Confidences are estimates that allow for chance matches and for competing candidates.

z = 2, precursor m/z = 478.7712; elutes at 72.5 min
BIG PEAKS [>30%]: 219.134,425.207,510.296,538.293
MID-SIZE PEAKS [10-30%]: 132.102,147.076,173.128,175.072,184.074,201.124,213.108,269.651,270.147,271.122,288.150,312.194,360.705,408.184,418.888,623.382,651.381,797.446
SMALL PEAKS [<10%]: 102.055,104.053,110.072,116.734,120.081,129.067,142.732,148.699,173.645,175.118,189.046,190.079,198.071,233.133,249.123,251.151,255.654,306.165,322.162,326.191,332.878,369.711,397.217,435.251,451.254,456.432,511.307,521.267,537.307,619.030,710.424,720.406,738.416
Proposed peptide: MRHLISSL 99%
PTMs: none
Calculated monoisotopic mass: 955.5273 Da
Error: +0.5 ppm
Intensity explained: 71%
Order not fixed by the main ion series: M1-R2
Identified fragments: y1 132.102, y2 219.134, y3 306.165, b2 288.150, b3 425.207, b4 538.293, b4²⁺ 269.651, b5 651.381, b5²⁺ 326.191, b6 738.416, b6²⁺ 369.711, y2-H2O 201.124, b2-NH3 271.122, b3-NH3 408.184, b4-NH3 521.267, b6-H2O 720.406, b6-H2O²⁺ 360.705, a3 397.217, a4 510.296, a5 623.382, SS-CO internal 147.076, SS internal 175.072, HL internal 251.151, imm M 104.053, imm H 110.072

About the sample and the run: Species of origin: Homo sapiens. Experimental condition: material: peripheral blood mononuclear cells; clinical group: acute myeloid leukemia; extract: HLA-bound peptides (immunoprecipitation). The peptides were not produced by a protease digestion step. Peptides were fragmented with HCD.